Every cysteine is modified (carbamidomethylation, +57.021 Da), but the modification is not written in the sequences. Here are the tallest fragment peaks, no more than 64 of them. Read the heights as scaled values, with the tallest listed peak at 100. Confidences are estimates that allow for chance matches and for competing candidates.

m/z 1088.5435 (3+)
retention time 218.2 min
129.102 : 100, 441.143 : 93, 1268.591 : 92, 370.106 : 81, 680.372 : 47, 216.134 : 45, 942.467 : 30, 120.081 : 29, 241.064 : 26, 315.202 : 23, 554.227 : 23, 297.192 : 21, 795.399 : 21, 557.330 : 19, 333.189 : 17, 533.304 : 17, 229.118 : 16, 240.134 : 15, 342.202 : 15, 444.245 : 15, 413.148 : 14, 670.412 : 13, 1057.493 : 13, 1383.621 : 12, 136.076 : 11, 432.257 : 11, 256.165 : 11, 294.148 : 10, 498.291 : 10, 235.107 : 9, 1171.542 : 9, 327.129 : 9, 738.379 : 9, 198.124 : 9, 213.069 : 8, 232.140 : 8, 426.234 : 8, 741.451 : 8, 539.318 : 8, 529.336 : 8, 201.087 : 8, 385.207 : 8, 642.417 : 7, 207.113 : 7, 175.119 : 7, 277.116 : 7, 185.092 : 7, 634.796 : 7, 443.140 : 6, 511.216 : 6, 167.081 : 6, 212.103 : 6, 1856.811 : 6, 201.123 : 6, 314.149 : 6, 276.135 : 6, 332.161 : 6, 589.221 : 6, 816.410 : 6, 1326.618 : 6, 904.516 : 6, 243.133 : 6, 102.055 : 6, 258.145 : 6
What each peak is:
102.055: E immonium
120.081: F immonium
136.076: Y immonium
175.119: y1
198.124: b2-H2O
201.123: internal SL
207.113: internal AY-CO
212.103: internal PN
216.134: b2
229.118: internal VE
232.140: y2
235.107: internal AY
240.134: internal EK-H2O
243.133: internal EL
258.145: internal EK
277.116: internal FE
297.192: b3-H2O
315.202: b3
327.129: internal DPN
333.189: y3
342.202: internal VEL
426.234: b4-H2O
432.257: y4
444.245: b4
511.216: internal AYFE
529.336: a5
533.304: y5
539.318: b5-H2O
557.330: b5
589.221: internal PNDFD
634.796: y11^2
642.417: a6
670.412: b6
680.372: y6
741.451: b7
795.399: y7
904.516: b8
942.467: y8
1057.493: y9
1171.542: y10
1268.591: y11
1383.621: y12
Proposed peptides:
1. SKVELIAYFEKVGDTSLDPNDFDFTVTGR: near certain, 99%
Modified residues: none
Chemical formula: C147H223N35O49
Monoisotopic mass: 3262.6034 Da
Intensity explained: 58%
From protein: Methyl-CpG-binding protein 2 (MECP2, P51608)
Residues: 134-162
Protein's organism: Homo sapiens
Observed mass: 3262.609 Da

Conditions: Sample: Homo sapiens. The enzyme used for digestion was trypsin. Fragmentation: HCD.